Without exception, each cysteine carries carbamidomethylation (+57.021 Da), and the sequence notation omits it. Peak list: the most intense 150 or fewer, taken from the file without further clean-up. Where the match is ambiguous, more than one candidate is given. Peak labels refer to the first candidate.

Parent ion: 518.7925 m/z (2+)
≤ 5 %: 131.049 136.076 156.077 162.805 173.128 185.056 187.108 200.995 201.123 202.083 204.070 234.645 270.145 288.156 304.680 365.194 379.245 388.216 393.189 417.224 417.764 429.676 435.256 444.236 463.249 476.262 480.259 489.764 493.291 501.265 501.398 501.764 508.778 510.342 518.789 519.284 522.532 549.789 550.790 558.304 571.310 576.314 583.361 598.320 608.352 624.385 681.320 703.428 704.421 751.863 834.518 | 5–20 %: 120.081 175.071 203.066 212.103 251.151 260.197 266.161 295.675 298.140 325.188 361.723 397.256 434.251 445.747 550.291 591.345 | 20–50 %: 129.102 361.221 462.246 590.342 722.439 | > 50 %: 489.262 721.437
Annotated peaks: [(260.197, "y2"), (397.256, "y3"), (510.342, "y4"), (624.385, "y5"), (721.437, "y6"), (361.221, "y6++"), (834.518, "y7"), (417.764, "y7++"), (203.066, "b2"), (379.245, "y3-H2O"), (185.056, "b2-H2O"), (298.140, "b3-H2O"), (444.236, "b8-H2O++"), (175.071, "a2"), (288.156, "a3"), (325.188, "int IPN"), (365.194, "int NLH"), (462.246, "int PNLH"), (493.291, "int NLHK"), (590.342, "int PNLHK"), (204.070, "b2 13C"), (361.723, "y6++ 13C"), (463.249, "int PNLH 13C"), (591.345, "int PNLHK 13C"), (722.439, "y6 13C")]
Peptide candidates:
#1 DSIPNLHKL	99%
Elemental formula: C46H77N13O14
Monoisotopic mass: 1035.5713 Da
Error: -0.8 ppm
Share of listed intensity explained: 51%
Bonds covered: 6 of 8
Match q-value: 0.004

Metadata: Proteolysis: Asp-N. Fragment spectra were generated by HCD and measured on Orbitrap Exploris 480.